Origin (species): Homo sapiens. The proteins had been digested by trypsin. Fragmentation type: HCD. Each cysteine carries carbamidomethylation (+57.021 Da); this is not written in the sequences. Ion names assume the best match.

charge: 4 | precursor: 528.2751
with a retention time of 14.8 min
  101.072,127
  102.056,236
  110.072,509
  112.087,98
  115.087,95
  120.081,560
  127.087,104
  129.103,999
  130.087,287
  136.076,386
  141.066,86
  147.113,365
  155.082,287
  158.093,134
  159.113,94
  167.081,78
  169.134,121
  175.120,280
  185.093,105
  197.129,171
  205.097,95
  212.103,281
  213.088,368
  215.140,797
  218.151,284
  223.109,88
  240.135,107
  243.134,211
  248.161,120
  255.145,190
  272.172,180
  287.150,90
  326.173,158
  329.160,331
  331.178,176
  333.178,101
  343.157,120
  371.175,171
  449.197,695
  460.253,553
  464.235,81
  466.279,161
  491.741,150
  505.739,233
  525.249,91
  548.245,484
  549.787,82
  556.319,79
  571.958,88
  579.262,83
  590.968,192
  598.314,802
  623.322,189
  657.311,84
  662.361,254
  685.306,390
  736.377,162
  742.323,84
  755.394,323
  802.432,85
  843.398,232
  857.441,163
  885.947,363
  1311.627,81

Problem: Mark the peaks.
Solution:
102.056,E immonium
112.087,R-NH3 immonium
120.081,F immonium
158.093,y(1)-NH3
175.120,y(1)
212.103,internal-PGG
215.140,a(2)
243.134,b(2)
255.145,y(2)-NH3
272.172,y(2)
460.253,y(4)
491.741,y(10)-NH3^2+
549.787,y(11)^2+
571.958,y(17)^3+
590.968,y(18)^3+
598.314,y(12)^2+
623.322,y(19)^3+
662.361,y(13)^2+
755.394,y(15)^2+
843.398,y(9)
857.441,y(17)^2+
885.947,y(18)^2+

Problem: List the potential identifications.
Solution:
1) LEPGGFGEKPVRPGGGDTSPR (very high, 99%)